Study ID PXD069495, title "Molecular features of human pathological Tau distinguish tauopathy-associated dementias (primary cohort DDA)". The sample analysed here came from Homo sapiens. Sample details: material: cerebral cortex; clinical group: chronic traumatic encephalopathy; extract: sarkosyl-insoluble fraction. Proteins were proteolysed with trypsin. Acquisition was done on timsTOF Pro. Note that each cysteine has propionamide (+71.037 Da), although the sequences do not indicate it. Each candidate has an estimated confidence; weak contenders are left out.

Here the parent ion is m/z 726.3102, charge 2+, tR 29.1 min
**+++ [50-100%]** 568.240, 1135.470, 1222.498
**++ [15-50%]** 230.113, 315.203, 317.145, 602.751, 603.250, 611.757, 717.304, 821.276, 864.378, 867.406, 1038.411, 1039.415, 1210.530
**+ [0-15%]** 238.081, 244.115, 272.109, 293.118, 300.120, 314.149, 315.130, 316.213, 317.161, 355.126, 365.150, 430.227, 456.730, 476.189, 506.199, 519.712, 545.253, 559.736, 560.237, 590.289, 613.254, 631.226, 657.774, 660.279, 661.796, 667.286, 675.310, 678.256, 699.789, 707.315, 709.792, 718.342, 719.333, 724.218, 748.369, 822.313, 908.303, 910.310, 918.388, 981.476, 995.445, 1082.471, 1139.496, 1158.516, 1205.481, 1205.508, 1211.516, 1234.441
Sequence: TQSPCFGDDDPAK, 0.99
Modifications: only the fixed ones
Calculated monoisotopic mass: 1450.6035 Da
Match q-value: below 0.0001
Order taken from the database: T1-Q2, P11-K13
Assigned peaks:
315.203 y3
430.227 y4
545.253 y5
660.279 y6
717.304 y7
864.378 y8
1038.411 y9
519.712 y9^2
1135.470 y10
568.240 y10^2
1222.498 y11
611.757 y11^2
230.113 b2
317.145 b3
559.736 y10-NH3^2
1205.481 y11-NH3
602.751 y11-H2O^2
603.250 y11-NH3^2
300.120 b3-NH3
560.237 y10-NH3^2 iso1
1039.415 y9 iso1